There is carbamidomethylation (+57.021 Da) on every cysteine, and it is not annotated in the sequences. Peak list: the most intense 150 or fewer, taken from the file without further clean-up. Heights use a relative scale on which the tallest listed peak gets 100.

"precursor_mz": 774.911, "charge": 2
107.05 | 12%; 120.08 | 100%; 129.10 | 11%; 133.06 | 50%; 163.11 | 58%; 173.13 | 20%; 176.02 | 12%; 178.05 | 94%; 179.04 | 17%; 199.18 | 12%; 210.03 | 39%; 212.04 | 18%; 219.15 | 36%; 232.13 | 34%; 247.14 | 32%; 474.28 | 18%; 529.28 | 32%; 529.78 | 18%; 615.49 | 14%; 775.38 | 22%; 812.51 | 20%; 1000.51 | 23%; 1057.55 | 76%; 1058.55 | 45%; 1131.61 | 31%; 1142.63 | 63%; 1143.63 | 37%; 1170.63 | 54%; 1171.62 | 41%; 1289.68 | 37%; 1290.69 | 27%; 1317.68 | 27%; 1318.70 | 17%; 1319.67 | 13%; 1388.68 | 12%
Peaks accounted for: 133.06 y1 +N; 232.13 y2 +V; 474.28 b4; 1000.51 b9; 1057.55 b10 +G; 529.28 b10^2; 1170.63 b11 +I; 1317.68 b12 +F; 1142.63 a11; 219.15 internal FV-28; 247.14 internal FV; 120.08 F immonium; 529.78 b10^2 iso1; 1058.55 b10 iso1; 1143.63 a11 iso1
ID: GFLRPETAQGIFVN (0.90)
Modifications: none | Formula: C71H109N19O20 | Explained intensity: 55% | Residues the ladder does not order: G1-R4, P5-Q9

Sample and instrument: Digested with trypsin. How were the spectra acquired? On Q Exactive, using HCD.